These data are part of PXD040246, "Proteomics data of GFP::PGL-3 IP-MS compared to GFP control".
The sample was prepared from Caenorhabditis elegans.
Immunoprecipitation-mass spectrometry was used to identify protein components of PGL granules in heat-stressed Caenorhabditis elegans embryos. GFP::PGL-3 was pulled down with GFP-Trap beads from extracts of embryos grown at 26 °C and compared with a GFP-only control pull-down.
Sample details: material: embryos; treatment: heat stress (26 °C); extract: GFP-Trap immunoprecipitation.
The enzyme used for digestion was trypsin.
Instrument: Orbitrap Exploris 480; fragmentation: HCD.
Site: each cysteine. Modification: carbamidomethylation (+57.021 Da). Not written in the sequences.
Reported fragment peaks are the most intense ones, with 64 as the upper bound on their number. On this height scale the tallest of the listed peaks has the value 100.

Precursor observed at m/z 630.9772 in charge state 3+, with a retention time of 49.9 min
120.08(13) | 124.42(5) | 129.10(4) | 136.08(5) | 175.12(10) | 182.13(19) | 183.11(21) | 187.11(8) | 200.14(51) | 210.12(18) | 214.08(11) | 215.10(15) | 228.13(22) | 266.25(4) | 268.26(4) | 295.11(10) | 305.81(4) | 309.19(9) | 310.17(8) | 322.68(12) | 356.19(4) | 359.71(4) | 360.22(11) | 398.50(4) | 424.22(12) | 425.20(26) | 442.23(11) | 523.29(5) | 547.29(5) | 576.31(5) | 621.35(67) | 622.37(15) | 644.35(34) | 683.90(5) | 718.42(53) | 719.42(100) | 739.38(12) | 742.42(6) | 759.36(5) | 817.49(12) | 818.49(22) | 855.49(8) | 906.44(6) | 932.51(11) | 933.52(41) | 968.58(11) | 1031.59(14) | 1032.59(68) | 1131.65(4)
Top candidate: KVFSNYM(ox)VFDPSVWR
Chance of being right: 0.90
Elemental formula: C89H127N21O23S
Calculated mass: 1889.9134 Da
Bonds covered: 7 of 14
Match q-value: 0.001
Measured neutral mass: 1889.910 Da
Order not fixed by the main ion series: K1-N5, M7-V8, S12-W14
Fragment ions: {"175.12": "y1", "547.29": "y4", "644.35": "y5", "322.68": "y5++", "759.36": "y6", "906.44": "y7", "576.31": "b5", "739.38": "b6", "120.08": "immonium F", "136.08": "immonium Y"}